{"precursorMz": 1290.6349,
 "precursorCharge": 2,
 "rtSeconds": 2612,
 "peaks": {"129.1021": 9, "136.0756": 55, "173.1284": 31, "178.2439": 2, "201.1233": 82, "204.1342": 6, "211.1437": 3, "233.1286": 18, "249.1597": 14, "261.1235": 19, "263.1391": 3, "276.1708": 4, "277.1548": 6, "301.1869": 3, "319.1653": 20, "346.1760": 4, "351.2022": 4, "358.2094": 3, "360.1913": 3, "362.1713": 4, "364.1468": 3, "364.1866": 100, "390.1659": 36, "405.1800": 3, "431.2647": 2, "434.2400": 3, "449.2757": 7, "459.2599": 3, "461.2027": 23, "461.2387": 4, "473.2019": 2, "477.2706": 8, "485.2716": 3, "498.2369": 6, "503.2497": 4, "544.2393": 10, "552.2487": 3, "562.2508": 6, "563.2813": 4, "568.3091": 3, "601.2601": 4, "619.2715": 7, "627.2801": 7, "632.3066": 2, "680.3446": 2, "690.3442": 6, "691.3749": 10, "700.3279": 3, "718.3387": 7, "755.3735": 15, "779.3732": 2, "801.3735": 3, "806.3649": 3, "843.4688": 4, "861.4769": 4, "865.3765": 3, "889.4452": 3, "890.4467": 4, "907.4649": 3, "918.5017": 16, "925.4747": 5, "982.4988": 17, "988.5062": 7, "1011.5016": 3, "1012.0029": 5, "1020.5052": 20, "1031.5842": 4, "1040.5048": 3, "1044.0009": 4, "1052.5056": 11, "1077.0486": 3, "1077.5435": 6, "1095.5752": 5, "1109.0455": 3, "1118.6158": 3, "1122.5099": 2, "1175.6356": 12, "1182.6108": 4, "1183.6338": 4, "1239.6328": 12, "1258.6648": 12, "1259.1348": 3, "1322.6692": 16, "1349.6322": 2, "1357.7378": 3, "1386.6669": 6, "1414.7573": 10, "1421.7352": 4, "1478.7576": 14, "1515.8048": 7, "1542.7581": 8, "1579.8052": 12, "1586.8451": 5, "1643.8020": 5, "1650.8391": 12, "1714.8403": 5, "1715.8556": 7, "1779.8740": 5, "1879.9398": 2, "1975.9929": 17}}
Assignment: TVYLPYEATGVM(ox)GSIGGIKEM(ox)FKG (99%)
Chemical formula: C116H182N26O36S2
Calculated mass: 2579.2651 Da
Precursor error: -3.8 ppm
Matched intensity: 78%
Peak labels: [(364.1866, "b3"), (201.1233, "b2"), (136.0756, "Imm-Y"), (390.1659, "int. PYE"), (173.1284, "a2"), (461.2027, "int. PYEA"), (1020.5052, "b9-H2O"), (261.1235, "int. PY"), (233.1286, "int. PY-CO"), (982.4988, "y9"), (1322.6692, "y13-CH4SO"), (918.5017, "y9-CH4SO"), (755.3735, "y6"), (249.1597, "int. YL-CO"), (1478.7576, "y15-CH4SO"), (1579.8052, "y16-CH4SO"), (1650.8391, "y17-CH4SO"), (1175.6356, "y12-CH4SO"), (1239.6328, "y12"), (1052.5056, "y20²⁺"), (691.3749, "y6-CH4SO"), (1542.7581, "y15"), (477.2706, "b4"), (627.2801, "y5"), (1715.8556, "y17 13C"), (619.2715, "int. PYEATG"), (449.2757, "a4"), (498.2369, "y4"), (562.2508, "int. PYEAT"), (204.1342, "y2"), (277.1548, "int. YL"), (1077.5435, "y21-CH4SO²⁺ 13C"), (1386.6669, "y13"), (1095.5752, "y10"), (925.4747, "y8"), (1643.8020, "y16"), (1714.8403, "y17"), (1421.7352, "y14-CH4SO"), (346.1760, "b3-H2O"), (563.2813, "y5-CH4SO"), (1031.5842, "y10-CH4SO"), (503.2497, "int. LPYE"), (861.4769, "y8-CH4SO"), (276.1708, "int. FK"), (1182.6108, "y11"), (1044.0009, "y20-NH3²⁺"), (351.2022, "y3"), (459.2599, "b4-H2O"), (1118.6158, "y11-CH4SO"), (1077.0486, "y21-CH4SO²⁺"), (1109.0455, "y21²⁺"), (263.1391, "int. VY"), (434.2400, "y4-CH4SO"), (364.1468, "int. YEA"), (552.2487, "int. KEM(ox)F"), (211.1437, "int. LP"), (405.1800, "int. KEM(ox)"), (907.4649, "y8-H2O")]

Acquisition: Organism of origin: Prevotella intermedia ATCC 25611 = DSM 20706. Recorded for this sample: strain: ATCC 25611; medium: brain-heart infusion and tryptic soy broth with hemin, vitamin K and cysteine; time: 24 h growth. For digestion, trypsin was used. The experiment used Orbitrap Fusion Lumos as its mass spectrometer.